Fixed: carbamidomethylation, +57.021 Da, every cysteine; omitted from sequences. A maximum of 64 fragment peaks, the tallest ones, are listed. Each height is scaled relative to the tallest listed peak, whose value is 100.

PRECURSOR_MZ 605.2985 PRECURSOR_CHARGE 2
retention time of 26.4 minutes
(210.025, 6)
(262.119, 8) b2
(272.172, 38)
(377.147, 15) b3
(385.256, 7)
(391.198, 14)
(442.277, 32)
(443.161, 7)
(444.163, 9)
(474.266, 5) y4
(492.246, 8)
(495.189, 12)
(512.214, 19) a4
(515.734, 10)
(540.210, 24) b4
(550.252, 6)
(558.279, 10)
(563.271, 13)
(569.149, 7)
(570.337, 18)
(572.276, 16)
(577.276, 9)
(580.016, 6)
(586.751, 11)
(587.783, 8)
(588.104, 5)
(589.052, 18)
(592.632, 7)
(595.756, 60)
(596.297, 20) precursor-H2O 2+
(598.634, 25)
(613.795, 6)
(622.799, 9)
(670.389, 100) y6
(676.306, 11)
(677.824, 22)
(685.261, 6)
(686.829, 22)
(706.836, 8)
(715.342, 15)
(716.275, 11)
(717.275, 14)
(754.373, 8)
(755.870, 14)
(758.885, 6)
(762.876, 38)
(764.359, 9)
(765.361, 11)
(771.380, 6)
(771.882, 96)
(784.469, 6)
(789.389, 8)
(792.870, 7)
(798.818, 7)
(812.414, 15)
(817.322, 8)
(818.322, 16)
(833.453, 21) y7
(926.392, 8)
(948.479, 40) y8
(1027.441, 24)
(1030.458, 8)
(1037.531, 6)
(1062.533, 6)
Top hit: FNDYPVEVAR
Estimated confidence: high, 99%
Modifications: none | Chemical formula: C55H80N14O17 | Calculated monoisotopic mass: 1208.5826 Da | Protein: Transcription-repair-coupling factor (mfd, Q99WA0) | Species: Staphylococcus aureus | Neutral mass: 1208.582 Da | Order not shown by the fragments: F1-N2, P5-V6, E7-R10

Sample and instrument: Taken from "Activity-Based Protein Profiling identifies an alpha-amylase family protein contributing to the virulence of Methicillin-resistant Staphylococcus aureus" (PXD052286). In terms of species, the sample is from Staphylococcus aureus. Recorded for this sample: strain: USA300 JE2; material: cells; medium: tryptic soy agar with 100 mM MgCl2; time: 24 h growth; extract: streptavidin enrichment of probe-labelled proteins. The digest was prepared with trypsin. How were the spectra acquired? On LTQ Orbitrap, using CID.